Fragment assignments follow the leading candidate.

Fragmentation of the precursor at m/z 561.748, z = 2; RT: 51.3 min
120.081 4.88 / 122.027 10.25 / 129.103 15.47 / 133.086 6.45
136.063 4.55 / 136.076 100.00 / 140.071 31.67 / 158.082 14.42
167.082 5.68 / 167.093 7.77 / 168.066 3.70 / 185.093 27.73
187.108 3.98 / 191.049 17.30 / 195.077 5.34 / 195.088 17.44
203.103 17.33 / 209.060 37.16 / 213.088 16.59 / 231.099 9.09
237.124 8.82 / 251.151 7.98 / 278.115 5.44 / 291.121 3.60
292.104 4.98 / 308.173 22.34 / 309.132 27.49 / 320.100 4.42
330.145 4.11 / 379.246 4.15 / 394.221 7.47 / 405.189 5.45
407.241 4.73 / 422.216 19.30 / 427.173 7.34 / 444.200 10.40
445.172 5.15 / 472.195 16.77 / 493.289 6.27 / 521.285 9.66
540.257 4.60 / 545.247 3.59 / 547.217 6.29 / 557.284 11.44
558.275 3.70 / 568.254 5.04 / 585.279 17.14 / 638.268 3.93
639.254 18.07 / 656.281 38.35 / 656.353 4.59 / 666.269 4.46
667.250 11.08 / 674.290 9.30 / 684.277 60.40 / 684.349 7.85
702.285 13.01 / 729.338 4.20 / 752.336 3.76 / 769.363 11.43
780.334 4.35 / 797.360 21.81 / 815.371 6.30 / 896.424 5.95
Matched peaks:
y_1: 122.027
imm(Y): 136.076
internal GH-28: 167.093
internal VS: 187.108
y_2-18: 191.049
internal GH: 195.088
a_2: 203.103
y_2: 209.060
b_2-18: 213.088
b_2: 231.099
internal HL: 251.151
internal YN: 278.115
internal GHL: 308.173
internal NGH: 309.132
internal GHLV: 407.241
internal NGHL: 422.216
internal YNGH: 472.195
y_5-18: 540.257
b_5-18: 547.217
y_5: 558.275
a_6: 674.290
b_6-18: 684.277
b_6: 702.285
y_7: 729.338
b_7-18: 797.360
b_7: 815.371
b_8-18: 896.424
Proposed sequence: ETYNGHLVSC
Probability correct: 0.99
Modifications: none; Chemical formula: C47H71N13O17S; Theoretical neutral mass: 1121.4812 Da; Share of listed intensity explained: 58%; From protein: U6 snRNA-associated Sm-like protein LSm4 (LSM4, Q9Y4Z0); Residues: 23-32; Species: Homo sapiens; Precursor neutral mass: 1121.481 Da; Residues the ladder does not order: E1-T2, N4-G5

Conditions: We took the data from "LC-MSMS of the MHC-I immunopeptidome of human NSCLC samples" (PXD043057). Sample: Homo sapiens. Sample details: material: lung tumor tissue; clinical group: non-small cell lung carcinoma; extract: MHC class I immunoprecipitation (W6/32), eluted peptides. No protease digestion was performed before the peptides were measured. MS instrument: orbitrap.